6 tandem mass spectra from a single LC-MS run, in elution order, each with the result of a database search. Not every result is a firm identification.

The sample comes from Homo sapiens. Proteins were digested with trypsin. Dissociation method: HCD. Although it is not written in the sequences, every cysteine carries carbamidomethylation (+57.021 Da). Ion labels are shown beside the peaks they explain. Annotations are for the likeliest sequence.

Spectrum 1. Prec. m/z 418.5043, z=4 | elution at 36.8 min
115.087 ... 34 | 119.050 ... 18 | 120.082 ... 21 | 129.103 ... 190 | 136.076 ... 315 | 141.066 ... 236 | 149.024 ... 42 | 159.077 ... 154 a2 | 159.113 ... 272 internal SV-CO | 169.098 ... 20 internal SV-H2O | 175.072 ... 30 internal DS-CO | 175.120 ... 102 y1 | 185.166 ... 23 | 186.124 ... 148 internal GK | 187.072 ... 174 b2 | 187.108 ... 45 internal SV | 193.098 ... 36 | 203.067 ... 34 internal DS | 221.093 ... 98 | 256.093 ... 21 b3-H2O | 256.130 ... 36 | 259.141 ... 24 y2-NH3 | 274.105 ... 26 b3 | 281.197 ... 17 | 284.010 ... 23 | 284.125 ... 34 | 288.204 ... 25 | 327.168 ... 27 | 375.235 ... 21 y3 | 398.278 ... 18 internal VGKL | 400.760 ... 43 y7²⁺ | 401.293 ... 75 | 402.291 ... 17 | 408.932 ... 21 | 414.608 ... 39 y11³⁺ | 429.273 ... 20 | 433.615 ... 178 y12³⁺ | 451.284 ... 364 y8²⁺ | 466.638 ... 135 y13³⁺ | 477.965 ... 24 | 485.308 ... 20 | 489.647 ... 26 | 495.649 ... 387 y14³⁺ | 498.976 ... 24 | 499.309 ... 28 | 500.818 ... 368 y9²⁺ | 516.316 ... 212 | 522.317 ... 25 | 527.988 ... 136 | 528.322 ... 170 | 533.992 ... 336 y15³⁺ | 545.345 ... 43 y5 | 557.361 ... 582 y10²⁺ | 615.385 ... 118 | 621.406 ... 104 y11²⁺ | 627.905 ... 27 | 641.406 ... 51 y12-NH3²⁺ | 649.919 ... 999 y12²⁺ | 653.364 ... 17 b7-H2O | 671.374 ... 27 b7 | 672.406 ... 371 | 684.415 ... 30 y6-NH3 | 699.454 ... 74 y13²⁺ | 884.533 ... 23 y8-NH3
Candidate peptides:
1) ADSVGKLVTVRGIVTR [0.99]

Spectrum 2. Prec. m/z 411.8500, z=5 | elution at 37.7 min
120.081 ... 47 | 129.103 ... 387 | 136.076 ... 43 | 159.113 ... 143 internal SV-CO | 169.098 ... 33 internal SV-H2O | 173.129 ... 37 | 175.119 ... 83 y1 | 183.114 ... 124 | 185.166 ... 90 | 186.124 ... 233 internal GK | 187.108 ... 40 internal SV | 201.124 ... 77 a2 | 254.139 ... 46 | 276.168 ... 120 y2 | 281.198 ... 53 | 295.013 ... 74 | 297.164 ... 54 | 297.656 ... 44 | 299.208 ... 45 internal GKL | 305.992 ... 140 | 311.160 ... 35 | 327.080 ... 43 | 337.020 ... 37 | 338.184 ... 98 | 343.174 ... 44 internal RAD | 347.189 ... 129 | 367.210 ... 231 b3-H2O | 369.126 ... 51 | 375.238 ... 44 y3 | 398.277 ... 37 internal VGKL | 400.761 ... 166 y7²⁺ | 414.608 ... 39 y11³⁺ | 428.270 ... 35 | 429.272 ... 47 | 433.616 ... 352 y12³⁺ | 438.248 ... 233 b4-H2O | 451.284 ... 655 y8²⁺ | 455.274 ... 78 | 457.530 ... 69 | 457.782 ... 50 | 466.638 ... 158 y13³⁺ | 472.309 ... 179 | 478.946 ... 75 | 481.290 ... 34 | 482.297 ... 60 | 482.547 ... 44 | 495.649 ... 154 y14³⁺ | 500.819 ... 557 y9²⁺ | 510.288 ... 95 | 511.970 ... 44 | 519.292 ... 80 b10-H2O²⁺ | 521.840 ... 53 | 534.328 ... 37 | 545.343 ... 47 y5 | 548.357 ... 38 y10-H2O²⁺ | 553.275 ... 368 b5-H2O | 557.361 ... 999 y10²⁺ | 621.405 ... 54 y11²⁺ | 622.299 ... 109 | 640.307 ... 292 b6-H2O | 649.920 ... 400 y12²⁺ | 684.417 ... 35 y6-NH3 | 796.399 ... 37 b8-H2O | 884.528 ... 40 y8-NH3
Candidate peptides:
1) EVRADSVGKLVTVRGIVTR [0.90]

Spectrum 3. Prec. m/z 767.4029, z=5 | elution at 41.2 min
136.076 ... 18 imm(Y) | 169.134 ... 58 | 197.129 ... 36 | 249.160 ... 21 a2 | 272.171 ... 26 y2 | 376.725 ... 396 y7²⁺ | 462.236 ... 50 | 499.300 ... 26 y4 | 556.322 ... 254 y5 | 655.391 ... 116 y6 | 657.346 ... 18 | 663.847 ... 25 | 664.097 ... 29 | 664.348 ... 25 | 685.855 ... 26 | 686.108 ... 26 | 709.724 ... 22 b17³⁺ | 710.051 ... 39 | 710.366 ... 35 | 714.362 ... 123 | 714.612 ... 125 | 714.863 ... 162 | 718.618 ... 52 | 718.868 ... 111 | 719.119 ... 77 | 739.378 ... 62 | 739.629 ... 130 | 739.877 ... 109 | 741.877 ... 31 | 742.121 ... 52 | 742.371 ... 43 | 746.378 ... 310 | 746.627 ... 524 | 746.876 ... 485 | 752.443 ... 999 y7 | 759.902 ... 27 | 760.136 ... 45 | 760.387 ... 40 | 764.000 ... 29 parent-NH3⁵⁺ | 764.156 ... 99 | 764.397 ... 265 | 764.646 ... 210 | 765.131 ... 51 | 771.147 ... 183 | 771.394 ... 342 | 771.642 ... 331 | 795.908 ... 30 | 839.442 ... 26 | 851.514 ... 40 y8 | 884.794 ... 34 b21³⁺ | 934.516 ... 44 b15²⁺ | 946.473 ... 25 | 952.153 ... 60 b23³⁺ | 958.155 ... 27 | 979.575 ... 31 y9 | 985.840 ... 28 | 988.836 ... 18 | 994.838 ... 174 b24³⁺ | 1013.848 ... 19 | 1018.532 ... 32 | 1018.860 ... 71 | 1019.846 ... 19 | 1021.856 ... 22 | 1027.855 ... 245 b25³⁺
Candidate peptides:
1) LYLQTRGSRFIKFQEMKMQEHSDQVPVGNIPR [0.90]

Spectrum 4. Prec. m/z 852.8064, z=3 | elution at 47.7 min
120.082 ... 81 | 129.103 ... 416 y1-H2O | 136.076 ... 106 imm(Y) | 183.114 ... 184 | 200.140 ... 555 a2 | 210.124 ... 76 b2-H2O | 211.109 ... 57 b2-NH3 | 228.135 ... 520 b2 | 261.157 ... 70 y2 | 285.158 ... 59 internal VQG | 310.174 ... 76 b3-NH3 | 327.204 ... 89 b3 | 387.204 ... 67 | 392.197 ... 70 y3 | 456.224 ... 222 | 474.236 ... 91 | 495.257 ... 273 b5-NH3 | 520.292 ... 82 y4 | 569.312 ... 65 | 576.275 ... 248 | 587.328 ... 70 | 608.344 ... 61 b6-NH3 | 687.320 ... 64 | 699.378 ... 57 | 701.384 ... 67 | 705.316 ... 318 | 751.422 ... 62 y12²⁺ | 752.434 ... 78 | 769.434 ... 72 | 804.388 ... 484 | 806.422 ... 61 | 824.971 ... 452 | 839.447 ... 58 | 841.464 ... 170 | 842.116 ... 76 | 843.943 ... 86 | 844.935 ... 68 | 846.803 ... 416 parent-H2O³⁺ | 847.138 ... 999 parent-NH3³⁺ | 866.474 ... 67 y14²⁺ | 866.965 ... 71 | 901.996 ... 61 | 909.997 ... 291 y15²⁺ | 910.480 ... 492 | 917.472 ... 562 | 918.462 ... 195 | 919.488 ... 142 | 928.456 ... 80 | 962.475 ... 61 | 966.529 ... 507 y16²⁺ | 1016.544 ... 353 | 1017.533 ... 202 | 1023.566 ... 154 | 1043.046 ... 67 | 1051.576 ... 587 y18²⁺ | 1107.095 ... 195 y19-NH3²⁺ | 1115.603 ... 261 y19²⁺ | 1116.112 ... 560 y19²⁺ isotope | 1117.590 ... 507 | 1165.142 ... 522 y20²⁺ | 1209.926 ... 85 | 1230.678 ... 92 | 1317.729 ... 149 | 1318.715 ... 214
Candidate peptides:
1) QVVQGLLSETYLEAHRIVKMNK [0.90]

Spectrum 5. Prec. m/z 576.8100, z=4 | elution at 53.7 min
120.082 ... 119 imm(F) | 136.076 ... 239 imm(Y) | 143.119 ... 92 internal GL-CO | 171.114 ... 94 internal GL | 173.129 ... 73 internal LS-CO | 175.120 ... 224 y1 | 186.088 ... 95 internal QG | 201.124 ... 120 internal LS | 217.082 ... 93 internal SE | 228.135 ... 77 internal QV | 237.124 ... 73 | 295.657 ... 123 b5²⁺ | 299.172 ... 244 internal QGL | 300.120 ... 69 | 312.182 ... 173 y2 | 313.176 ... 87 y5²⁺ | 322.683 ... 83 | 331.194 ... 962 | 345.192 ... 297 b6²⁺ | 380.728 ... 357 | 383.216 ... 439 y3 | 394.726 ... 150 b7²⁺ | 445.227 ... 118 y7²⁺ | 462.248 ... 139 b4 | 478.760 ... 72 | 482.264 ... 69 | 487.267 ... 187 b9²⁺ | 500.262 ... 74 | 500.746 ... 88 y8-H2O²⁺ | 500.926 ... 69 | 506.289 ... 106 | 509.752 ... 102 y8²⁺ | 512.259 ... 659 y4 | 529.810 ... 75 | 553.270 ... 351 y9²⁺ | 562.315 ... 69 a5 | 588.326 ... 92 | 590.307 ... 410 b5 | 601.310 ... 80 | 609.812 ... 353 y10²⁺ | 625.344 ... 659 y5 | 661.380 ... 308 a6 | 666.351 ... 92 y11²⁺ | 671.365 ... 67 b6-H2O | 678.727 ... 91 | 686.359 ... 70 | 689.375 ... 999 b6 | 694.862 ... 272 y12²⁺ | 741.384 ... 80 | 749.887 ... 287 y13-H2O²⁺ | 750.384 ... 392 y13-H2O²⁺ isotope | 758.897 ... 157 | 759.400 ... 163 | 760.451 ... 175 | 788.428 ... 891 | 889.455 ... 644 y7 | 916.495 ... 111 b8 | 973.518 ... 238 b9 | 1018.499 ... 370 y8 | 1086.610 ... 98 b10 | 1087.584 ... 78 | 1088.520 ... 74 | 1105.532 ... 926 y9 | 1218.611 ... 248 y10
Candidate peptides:
1) TGFRQVVQGLLSETYLEAHR [0.99]

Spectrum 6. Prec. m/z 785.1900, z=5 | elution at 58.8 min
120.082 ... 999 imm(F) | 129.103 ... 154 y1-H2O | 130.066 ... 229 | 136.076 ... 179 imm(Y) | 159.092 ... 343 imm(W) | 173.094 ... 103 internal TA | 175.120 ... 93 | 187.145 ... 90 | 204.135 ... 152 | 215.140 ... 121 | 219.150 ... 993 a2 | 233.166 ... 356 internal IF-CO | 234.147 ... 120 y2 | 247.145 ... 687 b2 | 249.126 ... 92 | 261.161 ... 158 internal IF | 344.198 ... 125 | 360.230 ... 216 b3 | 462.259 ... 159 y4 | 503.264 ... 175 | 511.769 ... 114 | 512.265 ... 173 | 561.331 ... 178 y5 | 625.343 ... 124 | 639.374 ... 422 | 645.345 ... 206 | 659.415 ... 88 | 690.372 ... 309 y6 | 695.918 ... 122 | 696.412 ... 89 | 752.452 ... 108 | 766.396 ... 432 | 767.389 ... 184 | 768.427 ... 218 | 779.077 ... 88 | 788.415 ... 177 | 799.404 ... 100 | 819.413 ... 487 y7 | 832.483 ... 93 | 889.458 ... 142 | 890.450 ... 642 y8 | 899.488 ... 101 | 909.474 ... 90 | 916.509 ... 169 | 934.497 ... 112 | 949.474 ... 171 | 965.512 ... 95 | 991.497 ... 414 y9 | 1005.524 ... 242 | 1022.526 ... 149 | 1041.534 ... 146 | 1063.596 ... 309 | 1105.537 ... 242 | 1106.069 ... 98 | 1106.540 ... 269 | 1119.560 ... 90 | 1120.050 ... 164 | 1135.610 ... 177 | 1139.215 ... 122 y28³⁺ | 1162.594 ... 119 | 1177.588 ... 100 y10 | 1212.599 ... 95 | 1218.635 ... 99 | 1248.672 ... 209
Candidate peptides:
1) FVIFPIEYHDIWQ[+0.9840]MYKKAEASFWTAEEVDLSK [0.55]
2) FVIFPIEYHDIWQMYKKAEASFWTAEEVDLSK isolated at M+1 [0.35]
Either deamidation, or the instrument picked a heavier isotope.